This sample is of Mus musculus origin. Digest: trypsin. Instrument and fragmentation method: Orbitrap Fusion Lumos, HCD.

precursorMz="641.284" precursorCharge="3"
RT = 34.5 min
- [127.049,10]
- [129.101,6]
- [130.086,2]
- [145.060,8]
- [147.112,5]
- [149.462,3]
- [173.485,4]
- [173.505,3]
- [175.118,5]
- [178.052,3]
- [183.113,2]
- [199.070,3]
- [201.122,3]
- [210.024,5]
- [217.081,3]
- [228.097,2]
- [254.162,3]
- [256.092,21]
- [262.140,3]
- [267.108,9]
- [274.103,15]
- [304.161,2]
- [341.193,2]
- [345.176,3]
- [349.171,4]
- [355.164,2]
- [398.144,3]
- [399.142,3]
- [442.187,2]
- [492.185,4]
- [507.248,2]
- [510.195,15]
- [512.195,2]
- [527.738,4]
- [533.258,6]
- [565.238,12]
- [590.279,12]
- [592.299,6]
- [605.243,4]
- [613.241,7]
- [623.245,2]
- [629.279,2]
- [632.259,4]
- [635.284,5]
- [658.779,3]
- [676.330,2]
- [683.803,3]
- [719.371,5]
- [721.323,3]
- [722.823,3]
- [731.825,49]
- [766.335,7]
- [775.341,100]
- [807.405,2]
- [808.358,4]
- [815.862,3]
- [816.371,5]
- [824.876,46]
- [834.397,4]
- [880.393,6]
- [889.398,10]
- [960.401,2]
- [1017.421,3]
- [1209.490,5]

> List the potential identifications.
GSEVSPRPGSC(+57.02)SMGPSSDK (almost certain)

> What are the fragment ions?
147.112 y1 | 262.140 y2 | 349.171 y3 | 533.258 y5 | 590.279 y6 | 721.323 y7 | 808.358 y8 | 1209.490 y12 | 605.243 y12++ | 731.825 y14++ | 775.341 y15++ | 824.876 y16++ | 889.398 y17++ | 145.060 b2 | 274.103 b3 | 129.101 y1-H2O | 130.086 y1-NH3 | 722.823 y14-H2O++ | 766.335 y15-H2O++ | 815.862 y16-H2O++ | 816.371 y16-NH3++ | 880.393 y17-H2O++ | 127.049 b2-H2O | 256.092 b3-H2O | 355.164 b4-H2O | 635.284 parent-H2O+++ | 199.070 int(SE-H2O) | 217.081 int(SE) | 254.162 int(PR) | 341.193 int(SPR)

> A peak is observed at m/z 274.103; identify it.
The signal at m/z 274.103 corresponds to b3, namely the first 3 residues (GSE), charge 1+.

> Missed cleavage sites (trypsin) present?
Missed cleavages: none.

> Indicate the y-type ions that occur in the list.
y1, y2, y3, y5, y6, y7, y8, y12, y14, y15, y16 and y17.